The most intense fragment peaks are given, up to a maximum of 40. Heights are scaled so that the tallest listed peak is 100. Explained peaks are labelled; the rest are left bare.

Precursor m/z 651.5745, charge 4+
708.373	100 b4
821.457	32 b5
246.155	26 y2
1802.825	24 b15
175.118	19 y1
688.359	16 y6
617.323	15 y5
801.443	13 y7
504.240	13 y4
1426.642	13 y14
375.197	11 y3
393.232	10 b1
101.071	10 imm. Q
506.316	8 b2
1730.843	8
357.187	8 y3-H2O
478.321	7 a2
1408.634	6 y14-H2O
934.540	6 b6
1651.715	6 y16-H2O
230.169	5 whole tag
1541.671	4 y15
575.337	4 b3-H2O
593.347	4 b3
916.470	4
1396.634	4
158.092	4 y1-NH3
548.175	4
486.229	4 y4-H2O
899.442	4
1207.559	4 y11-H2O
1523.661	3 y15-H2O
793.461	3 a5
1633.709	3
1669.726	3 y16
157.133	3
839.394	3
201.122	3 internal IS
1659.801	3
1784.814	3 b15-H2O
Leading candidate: (+229.16)-YISDILQDSGGSALDLALEEAR and a calcium ion in place of two protons (+37.947 Da), position not fixed by the fragments
Certainty: high
Protein match: VWFA domain-containing protein (NEMVEDRAFT_v1g207953, A7S7E3) | Protein positions: 6526-6547 | Species: Nematostella vectensis

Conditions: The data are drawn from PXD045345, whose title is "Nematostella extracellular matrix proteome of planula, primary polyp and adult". Species: Nematostella vectensis. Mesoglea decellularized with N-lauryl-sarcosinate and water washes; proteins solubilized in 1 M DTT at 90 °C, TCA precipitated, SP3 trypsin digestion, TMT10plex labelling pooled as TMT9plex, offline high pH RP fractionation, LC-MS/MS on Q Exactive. Sample details: material: decellularized mesoglea (extracellular matrix). The protease here was trypsin. MS instrument: Q Exactive.